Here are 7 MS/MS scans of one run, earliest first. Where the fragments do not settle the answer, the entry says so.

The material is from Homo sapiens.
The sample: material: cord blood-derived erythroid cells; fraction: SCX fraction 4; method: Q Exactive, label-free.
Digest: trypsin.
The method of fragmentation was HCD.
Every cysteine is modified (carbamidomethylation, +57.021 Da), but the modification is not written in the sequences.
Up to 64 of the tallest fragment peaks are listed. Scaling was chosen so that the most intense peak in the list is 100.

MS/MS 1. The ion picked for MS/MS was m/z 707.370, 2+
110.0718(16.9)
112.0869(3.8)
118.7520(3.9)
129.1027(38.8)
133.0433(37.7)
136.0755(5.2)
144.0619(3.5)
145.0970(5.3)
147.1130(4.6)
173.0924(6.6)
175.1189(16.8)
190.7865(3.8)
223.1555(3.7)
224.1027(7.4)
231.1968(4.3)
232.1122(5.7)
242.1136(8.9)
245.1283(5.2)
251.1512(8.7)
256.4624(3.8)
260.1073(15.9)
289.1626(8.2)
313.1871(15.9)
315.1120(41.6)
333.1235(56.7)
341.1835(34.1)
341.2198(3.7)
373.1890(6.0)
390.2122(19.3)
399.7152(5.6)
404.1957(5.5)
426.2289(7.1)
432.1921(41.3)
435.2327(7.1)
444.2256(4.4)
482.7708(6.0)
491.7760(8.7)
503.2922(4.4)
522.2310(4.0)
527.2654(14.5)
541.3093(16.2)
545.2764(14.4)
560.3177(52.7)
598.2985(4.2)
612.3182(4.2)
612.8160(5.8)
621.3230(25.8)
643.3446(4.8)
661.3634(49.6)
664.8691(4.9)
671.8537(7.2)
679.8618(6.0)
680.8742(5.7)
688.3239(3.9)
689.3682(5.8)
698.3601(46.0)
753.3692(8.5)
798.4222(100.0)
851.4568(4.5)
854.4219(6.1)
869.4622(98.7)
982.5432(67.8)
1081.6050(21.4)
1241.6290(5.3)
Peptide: ATCVLAHTGITGGR (confident, 99%)
Peaks accounted for:
  798.4222 y8
  869.4622 y9
  982.5432 y10
  333.1235 b3
  560.3177 y6
  661.3634 y7
  698.3601 p-H2O++
  315.1120 b3-H2O
  432.1921 b4
  133.0433 imm(C(cam))
  621.3230 y12++
  1081.6050 y11
  390.2122 y4
  110.0718 imm(H)
  175.1189 y1
  541.3093 y11++
  260.1073 internal-CV
  527.2654 b5-H2O
  545.2764 b5
  491.7760 y10++
  753.3692 b7
  289.1626 y3
  671.8537 y13++
  435.2327 y9++
  426.2289 y9-H2O++
  173.0924 b2
  854.4219 b8
  482.7708 y10-H2O++
  373.1890 y4-NH3
  612.8160 y12-NH3++
  232.1122 internal-CV-CO
  399.7152 y8++
  404.1957 a4
  145.0970 a2
  851.4568 y9-H2O
  444.2256 internal-CVLA
  503.2922 y5
  598.2985 b6-H2O
  612.3182 y12-H2O++
  112.0869 imm(R-NH3)

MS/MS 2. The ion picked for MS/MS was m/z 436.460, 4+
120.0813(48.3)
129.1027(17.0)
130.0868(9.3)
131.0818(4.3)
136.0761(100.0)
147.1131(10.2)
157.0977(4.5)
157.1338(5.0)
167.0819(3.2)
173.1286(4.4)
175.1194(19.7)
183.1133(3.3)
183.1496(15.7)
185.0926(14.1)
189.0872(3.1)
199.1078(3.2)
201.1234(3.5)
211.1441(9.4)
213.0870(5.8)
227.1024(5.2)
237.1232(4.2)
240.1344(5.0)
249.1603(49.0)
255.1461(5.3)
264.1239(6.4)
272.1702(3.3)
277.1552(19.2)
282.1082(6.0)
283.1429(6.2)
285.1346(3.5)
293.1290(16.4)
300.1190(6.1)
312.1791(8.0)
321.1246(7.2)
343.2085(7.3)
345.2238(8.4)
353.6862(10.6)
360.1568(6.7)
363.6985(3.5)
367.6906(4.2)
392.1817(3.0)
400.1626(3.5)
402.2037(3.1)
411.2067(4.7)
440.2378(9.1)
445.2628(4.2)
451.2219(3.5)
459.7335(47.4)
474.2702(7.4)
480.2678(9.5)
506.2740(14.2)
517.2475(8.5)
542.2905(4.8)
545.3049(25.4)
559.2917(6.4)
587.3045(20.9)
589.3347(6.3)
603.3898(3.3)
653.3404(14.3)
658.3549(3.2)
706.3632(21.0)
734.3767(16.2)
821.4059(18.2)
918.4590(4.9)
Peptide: [Carbamyl]-FDKYLDPSFFQHR (probable, 90%)
Peaks accounted for:
  136.0761 imm(Y)
  249.1603 internal-YL-CO
  120.0813 imm(F)
  459.7335 y7++
  587.3045 y4
  175.1194 y1
  277.1552 internal-YL
  821.4059 y6
  734.3767 y5
  185.0926 internal-PS
  440.2378 y3
  517.2475 y8++
  312.1791 y2
  300.1190 internal-DPS
  282.1082 internal-DPS-H2O
  213.0870 internal-DP
  918.4590 y7
  411.2067 y6++
  157.0977 internal-PS-CO
  367.6906 y5++
  451.2219 y7-NH3++
  167.0819 internal-PS-H2O
  402.2037 y6-H2O++
  392.1817 internal-YLD

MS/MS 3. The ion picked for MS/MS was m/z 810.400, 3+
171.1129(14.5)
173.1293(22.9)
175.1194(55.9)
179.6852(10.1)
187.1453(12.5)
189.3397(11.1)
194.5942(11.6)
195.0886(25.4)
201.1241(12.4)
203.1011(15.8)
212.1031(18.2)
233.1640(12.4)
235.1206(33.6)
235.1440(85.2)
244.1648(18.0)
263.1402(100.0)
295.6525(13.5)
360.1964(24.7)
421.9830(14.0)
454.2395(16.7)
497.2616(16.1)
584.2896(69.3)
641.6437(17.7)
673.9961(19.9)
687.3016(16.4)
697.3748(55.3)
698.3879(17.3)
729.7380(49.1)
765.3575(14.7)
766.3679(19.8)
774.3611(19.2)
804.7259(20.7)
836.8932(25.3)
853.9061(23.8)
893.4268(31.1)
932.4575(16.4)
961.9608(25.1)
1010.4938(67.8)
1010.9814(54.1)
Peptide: VYFPHLSACQ[Deamidated]DATQLLSHGQR (possible, 55%); else VYFPHLSACQDATQ[Deamidated]LLSHGQR (unlikely, 35%)
Peaks accounted for (top candidate):
  263.1402 b2
  235.1440 a2
  584.2896 y5
  1010.4938 y18++
  175.1194 y1
  697.3748 y6
  235.1206 internal-PH
  893.4268 y16++
  195.0886 internal-HG
  836.8932 y15++
  961.9608 y17++
  360.1964 y3
  173.1293 internal-LS-CO
  804.7259 p-NH3+++
  673.9961 y18+++
  687.3016 b12-NH3++
  497.2616 y4
  201.1241 internal-LS

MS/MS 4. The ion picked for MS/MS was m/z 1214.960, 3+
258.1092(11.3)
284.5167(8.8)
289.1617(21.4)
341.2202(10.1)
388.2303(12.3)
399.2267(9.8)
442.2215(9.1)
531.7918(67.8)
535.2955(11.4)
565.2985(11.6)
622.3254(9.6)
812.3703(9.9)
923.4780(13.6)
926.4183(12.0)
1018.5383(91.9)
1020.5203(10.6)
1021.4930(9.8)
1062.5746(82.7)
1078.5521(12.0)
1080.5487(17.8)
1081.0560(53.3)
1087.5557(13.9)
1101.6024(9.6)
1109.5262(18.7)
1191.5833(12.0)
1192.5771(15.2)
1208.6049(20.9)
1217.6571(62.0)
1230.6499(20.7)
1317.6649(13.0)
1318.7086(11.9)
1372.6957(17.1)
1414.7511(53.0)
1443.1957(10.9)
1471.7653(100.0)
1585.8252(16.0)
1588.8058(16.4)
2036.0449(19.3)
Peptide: NLNYDTFGLAVPSTLPAGPEIGPSPAPPYGLFVGGR isolated at M+1 (probable, 90%)
Peaks accounted for:
  1471.7653 y15
  1018.5383 y21++
  1062.5746 y10
  531.7918 y10++
  1217.6571 y25++
  1414.7511 y14
  289.1617 y3
  1208.6049 b11
  1230.6499 y12
  2036.0449 y21
  1109.5262 b10
  1588.8058 b15-H2O
  1192.5771 b11-NH3 isotope
  388.2303 y4
  1191.5833 b11-NH3
  565.2985 internal-PAGPEI
  535.2955 y5
  341.2202 internal-GLAV
  399.2267 internal-PSTL

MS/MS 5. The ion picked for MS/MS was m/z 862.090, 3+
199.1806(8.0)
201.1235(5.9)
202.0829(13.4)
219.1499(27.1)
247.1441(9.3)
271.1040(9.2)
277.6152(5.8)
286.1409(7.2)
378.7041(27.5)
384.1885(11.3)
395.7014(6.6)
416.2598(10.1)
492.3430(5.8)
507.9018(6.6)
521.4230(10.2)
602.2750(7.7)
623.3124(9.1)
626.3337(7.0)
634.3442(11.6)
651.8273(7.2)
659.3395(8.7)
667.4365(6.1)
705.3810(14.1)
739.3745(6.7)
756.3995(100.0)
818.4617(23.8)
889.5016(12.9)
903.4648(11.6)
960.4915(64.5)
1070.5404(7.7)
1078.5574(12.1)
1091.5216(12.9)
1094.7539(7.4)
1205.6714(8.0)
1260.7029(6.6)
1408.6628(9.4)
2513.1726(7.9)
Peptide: NSSLAEFVQSLSQTMGFPQDQIR isolated at M+1 (probable, 90%)
Peaks accounted for:
  756.3995 y6
  960.4915 y8
  378.7041 y6++
  219.1499 internal-FV-CO
  202.0829 b2
  1091.5216 y9
  903.4648 y7
  384.1885 b4-H2O
  416.2598 y3
  247.1441 internal-FV
  271.1040 b3-H2O
  659.3395 y5
  602.2750 b6
  651.8273 y11-H2O++
  739.3745 y6-NH3
  201.1235 internal-SL

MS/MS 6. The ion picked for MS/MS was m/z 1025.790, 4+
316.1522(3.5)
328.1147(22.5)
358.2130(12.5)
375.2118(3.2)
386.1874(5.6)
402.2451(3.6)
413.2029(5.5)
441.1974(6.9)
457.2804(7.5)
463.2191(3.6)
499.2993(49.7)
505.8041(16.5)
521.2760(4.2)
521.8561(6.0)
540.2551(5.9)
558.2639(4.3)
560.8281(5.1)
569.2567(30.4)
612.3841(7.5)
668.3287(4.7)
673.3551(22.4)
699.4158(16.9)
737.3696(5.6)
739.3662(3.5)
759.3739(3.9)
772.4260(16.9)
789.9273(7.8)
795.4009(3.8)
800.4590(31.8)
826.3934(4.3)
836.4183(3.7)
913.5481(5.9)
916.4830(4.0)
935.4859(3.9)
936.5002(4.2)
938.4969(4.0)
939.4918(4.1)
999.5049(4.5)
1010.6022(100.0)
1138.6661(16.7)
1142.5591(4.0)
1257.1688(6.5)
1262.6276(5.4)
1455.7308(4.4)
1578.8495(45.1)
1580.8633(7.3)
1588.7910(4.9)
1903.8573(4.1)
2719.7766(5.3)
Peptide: AWQTATTTLNASNLIYPIFVTDVPDDIQPITSLPGVAR isolated at M+1 (probable, 90%)
Peaks accounted for:
  1010.6022 y10
  499.2993 y5
  1578.8495 y15
  800.4590 y8
  569.2567 internal-PDDIQ
  328.1147 internal-PDD
  673.3551 internal-PIFVTD
  699.4158 y7
  1138.6661 y11
  505.8041 y10++
  358.2130 internal-PIF
  789.9273 y15++
  457.2804 y9++
  612.3841 y6
  441.1974 internal-PDDI
  1257.1688 y23++
  540.2551 b5-H2O
  913.5481 y9
  386.1874 b3
  413.2029 internal-TDVP
  560.8281 y11-H2O++
  1455.7308 b14-H2O
  558.2639 b5
  521.2760 internal-YPIF
  938.4969 y18-H2O++
  1142.5591 b11-NH3
  463.2191 internal-FVTD
  402.2451 y4
  316.1522 internal-VTD

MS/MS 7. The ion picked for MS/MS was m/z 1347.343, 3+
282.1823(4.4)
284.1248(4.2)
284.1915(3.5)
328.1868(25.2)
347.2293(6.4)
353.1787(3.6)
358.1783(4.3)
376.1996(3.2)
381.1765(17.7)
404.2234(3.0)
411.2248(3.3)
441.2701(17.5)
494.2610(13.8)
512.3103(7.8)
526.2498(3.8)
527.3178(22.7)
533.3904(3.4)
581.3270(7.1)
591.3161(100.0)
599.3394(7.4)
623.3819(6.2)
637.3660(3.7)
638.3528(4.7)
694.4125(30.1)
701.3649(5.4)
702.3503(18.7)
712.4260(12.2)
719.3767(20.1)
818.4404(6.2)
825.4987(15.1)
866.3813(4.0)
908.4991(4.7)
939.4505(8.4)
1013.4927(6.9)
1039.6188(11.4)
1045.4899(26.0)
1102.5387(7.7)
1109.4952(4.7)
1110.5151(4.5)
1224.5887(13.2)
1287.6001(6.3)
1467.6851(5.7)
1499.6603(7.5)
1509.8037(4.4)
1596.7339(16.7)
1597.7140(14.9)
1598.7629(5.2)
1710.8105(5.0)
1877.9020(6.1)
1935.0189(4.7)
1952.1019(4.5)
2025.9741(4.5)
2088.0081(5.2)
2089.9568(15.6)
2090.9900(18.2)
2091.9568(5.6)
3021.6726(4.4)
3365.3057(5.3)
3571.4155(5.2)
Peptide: DVLIASLLDVLNNEEAQLPDPAIEDQGGEYVQPM[Oxidation]LSK (confident, 99%)
Peaks accounted for:
  591.3161 y5
  694.4125 b7-H2O
  1045.4899 y19++
  328.1868 b3
  527.3178 y5-CH4SO
  719.3767 y6
  702.3503 y6-NH3
  381.1765 internal-PDPA
  441.2701 b4
  1596.7339 y14
  2089.9568 y19
  825.4987 b8
  494.2610 y4
  1224.5887 y11
  712.4260 b7
  1039.6188 b10
  939.4505 y17++
  512.3103 b5
  599.3394 b6
  581.3270 b6-H2O
  1013.4927 y19-CH4SO++
  347.2293 y3
  818.4404 y7
  1877.9020 y17
  1467.6851 y13
  701.3649 y6-H2O
  2025.9741 y19-CH4SO
  282.1823 internal-PAI
  1509.8037 b14
  358.1783 internal-PM[Oxidation]L
  284.1248 internal-DPA
  526.2498 internal-PAIED
  411.2248 internal-PAIE